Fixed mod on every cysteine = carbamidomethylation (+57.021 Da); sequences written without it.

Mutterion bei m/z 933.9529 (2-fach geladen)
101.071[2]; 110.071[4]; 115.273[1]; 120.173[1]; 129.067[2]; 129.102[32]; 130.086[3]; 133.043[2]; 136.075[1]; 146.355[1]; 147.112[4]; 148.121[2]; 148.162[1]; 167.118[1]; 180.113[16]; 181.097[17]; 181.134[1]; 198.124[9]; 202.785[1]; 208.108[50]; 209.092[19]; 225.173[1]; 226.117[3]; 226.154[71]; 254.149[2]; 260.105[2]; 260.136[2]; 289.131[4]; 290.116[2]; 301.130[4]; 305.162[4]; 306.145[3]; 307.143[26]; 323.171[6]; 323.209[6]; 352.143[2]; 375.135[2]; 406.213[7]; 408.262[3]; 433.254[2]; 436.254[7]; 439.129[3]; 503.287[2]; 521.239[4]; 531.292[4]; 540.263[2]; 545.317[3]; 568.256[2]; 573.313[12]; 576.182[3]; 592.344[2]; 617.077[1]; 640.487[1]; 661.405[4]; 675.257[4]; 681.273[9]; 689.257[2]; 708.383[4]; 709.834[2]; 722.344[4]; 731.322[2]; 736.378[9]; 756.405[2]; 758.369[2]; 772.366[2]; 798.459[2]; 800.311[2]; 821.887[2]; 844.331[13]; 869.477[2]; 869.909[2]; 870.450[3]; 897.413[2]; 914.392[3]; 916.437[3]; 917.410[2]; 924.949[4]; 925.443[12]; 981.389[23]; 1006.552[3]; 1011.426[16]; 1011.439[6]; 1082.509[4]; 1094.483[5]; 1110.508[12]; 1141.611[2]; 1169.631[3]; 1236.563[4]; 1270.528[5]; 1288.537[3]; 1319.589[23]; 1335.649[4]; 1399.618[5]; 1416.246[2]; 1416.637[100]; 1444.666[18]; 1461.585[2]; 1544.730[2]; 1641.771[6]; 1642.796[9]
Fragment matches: y1 +K 147.112; y2 +C 307.143; y3 +V 406.213; y4 +D 521.239; y5 +C 681.273; y6 +Y 844.331; y7 +H 981.389; y8 +I 1094.483; y10 +PQ 1319.589; y11 +P 1416.637; y12 +K 1544.730; y13 +P 1641.771; y14^2 +P 869.909; b2 +QP 226.117; b3 +P 323.171; y1-H2O 129.102; y1-NH3 130.086; y2-H2O 289.131; y2-NH3 290.116; y11-NH3 1399.618; b2-H2O 208.108; b2-NH3 209.092; b3-H2O 305.162; b3-NH3 306.145; b4-H2O 433.254; b5-NH3 531.292; b7-NH3 756.405; b8-NH3 869.477; b9-NH3 1006.552; b9-H2O^2 503.287; b12-NH3 1444.666; b12-H2O^2 722.344; b13-NH3^2 772.366; a1 101.071; a2 198.124; p-H2O^2 924.949; p-NH3^2 925.443; internal PK 226.154; internal VC 260.105; internal HY 301.130; internal PPK 323.209; internal CDV 375.135; internal PPQI 436.254; internal YCD 439.129; internal PPQIH 573.313; internal HYCD 576.182; internal PKPPQI 661.405; internal PPQIHY 736.378; Imm-H 110.071; Imm-C(cam) 133.043; Imm-Y 136.075
Possible sequences:
1) QPPKPPQIHYCDVCK 99%
Modified residues: only the fixed ones
Formula: C82H127N23O23S2
Monoisotopic mass: 1865.8917 Da
Error: -0.2 ppm
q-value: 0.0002
Observed mass: 1865.891 Da

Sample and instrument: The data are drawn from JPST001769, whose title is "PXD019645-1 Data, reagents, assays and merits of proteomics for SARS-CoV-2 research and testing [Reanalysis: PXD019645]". Peptides were generated by digestion with trypsin. Acquisition was done on Orbitrap Fusion Lumos.